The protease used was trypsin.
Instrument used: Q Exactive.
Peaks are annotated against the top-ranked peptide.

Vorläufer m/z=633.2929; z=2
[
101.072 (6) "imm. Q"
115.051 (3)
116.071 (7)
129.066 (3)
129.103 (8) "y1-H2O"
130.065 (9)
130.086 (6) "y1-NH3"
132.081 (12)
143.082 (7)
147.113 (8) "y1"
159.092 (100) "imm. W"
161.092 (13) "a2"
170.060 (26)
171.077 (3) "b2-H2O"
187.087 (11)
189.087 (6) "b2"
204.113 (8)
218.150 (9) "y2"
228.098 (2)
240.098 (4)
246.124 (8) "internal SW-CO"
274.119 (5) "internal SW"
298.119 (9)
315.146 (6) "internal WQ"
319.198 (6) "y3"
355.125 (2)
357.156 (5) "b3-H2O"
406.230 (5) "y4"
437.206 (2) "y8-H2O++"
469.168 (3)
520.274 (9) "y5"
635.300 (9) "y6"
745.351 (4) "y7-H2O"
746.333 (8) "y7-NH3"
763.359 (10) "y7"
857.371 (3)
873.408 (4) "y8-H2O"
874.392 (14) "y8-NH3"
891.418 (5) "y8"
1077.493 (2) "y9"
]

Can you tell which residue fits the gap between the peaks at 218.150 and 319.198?
Gap of 101.048 observed, consistent with residue mass 101.048 for threonine (T).

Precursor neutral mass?
Taking the proton mass 1.00728 off the m/z and then multiplying by 2 gives 1264.571 Da.

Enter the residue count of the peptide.
It contains 11 residues.

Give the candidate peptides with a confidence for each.
TSWQQDNSTAK [99%]

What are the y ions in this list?
y1, y2, y3, y4, y5, y6, y7, y8 and y9.

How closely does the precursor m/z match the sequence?
Compared with the calculated m/z (633.2915), the error amounts to +2.3 ppm.

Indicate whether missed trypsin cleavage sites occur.
No missed cleavages.

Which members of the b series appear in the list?
b2.